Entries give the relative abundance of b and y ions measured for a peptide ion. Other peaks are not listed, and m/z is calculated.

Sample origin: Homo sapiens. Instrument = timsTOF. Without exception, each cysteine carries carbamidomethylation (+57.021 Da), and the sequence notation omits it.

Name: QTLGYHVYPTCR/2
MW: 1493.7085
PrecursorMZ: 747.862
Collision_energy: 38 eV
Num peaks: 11
533.250 62 y4
563.282 14 b5
696.313 100 y5
700.341 20 b6
795.382 39 y6
799.410 20 b7
932.441 22 y7
962.473 10 b8
1095.504 26 y8
1152.526 24 y9
1265.609 59 y10

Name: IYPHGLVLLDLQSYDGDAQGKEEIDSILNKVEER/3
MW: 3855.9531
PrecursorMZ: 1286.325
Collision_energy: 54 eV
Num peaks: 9
511.266 97 b4
568.288 98 b5
681.372 72 b6
774.410 63 y6
887.495 31 y7
950.478 60 b17++
1087.611 100 y9
1202.638 55 y10
1588.802 82 y28++

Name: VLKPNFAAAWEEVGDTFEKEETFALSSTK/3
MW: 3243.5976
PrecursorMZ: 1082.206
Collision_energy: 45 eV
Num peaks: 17
335.193 73 y3
341.255 57 b3
699.419 58 b6
753.414 22 y7
809.404 82 y14++
841.493 100 b8
895.428 60 y16++
912.530 59 b9
1067.036 65 b19++
1112.547 32 y10
1196.079 44 b21++
1227.652 27 b11
1238.082 35 y22++
1246.603 65 b22++
1404.156 80 y25++
1412.197 84 b25++
1452.682 43 y26++

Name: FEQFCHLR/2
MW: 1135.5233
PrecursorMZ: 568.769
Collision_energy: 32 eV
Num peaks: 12
277.118 24 b2
288.203 19 y2
405.177 22 b3
425.262 17 y3
552.245 10 b4
585.293 53 y4
712.276 9 b5
732.361 100 y5
849.335 18 b6
860.420 55 y6
962.419 9 b7
989.462 22 y7

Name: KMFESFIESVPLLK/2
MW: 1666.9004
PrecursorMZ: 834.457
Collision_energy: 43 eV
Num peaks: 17
260.143 61 b2
373.281 71 y3
407.211 82 b3
470.334 99 y4
536.254 12 b4
569.402 38 y5
623.286 68 b5
656.434 51 y6
770.354 41 b6
785.477 100 y7
898.561 46 y8
1012.481 43 b8
1045.629 26 y9
1099.513 43 b9
1132.661 83 y10
1408.718 62 b12
1408.772 32 y12